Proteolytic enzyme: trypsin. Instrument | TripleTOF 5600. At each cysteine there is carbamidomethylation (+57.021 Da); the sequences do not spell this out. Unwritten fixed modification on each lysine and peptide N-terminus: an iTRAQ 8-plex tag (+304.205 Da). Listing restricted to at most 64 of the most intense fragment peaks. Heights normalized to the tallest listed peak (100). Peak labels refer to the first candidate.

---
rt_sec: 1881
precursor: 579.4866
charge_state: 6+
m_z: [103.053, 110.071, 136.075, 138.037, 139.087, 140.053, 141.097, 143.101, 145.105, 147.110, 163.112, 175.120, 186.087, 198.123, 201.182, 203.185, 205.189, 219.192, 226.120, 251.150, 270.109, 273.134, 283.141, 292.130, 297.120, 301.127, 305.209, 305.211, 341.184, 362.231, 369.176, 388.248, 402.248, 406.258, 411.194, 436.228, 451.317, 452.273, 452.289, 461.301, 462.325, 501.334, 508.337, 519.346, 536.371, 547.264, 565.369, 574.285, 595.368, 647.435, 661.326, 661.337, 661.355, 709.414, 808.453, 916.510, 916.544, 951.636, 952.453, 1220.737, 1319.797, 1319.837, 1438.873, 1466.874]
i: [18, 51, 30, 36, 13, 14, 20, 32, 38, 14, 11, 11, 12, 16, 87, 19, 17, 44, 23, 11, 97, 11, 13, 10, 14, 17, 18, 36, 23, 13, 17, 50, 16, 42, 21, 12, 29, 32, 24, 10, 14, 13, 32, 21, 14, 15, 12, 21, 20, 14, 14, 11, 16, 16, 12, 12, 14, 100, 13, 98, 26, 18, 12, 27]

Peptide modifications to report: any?
No reportable modification.

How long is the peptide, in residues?
Peptide length = 23 residues.

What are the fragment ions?
451.317 y1 | 508.337 y2 | 595.368 y3 | 709.414 y4 | 406.258 b1 | 519.346 b2 | 951.636 b3 | 1220.737 b6 | 1319.797 b7 | 1466.874 b8 | 501.334 b2-H2O | 1438.873 a8 | 270.109 internal PGD | 283.141 internal PQG | 369.176 internal PGDV | 411.194 internal PQGQ | 436.228 internal GQLH | 661.337 internal PQGQLH | 110.071 imm H | 136.075 imm Y | 305.211 cleaved tag

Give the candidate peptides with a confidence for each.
{"TLKPGDVFVFPQGQLHYQVNSGK": 0.99}